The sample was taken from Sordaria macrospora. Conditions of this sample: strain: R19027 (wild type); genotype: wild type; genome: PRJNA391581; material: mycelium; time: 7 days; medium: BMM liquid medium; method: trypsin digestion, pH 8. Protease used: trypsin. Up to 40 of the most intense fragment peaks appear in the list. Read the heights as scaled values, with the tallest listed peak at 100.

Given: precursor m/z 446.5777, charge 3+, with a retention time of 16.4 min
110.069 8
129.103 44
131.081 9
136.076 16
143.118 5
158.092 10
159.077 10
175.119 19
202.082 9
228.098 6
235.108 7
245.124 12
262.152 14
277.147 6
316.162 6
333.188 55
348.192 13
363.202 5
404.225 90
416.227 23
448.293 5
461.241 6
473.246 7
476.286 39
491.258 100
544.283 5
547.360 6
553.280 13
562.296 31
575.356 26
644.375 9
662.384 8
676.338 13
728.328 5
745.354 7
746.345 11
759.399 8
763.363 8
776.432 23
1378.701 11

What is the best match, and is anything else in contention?
KSFLVSNASAASR
Estimated probability: 99%

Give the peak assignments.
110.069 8 ?
129.103 44 ?
131.081 9 internal AS-CO
136.076 16 ?
143.118 5 ?
158.092 10 y1-NH3
159.077 10 internal AS
175.119 19 y1
202.082 9 internal SN
228.098 6 ?
235.108 7 internal SF
245.124 12 y2-NH3
262.152 14 y2
277.147 6 ?
316.162 6 y3-NH3
333.188 55 y3
348.192 13 internal SFL
363.202 5 b3
404.225 90 y4
416.227 23 ?
448.293 5 a4
461.241 6 ?
473.246 7 y5-H2O
476.286 39 b4
491.258 100 y5
544.283 5 y6-H2O
547.360 6 a5
553.280 13 y11-NH3²⁺
562.296 31 y6
575.356 26 b5
644.375 9 b6-H2O
662.384 8 b6
676.338 13 y7
728.328 5 ?
745.354 7 y8-H2O
746.345 11 y8-NH3
759.399 8 b7-NH3
763.363 8 y8
776.432 23 b7
1378.701 11 ?

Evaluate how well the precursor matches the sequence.
The mass error is +1.0 ppm, as the calculated m/z is 446.5772.

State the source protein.
Senescence domain-containing protein (SMACR_00747, A0A8S8ZV82), residues 266 to 278.

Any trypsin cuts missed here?
After K1; 1 in total.

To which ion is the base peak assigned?
mz=491.258; ion=y5; description=the last 5 residues (SAASR), charge 1+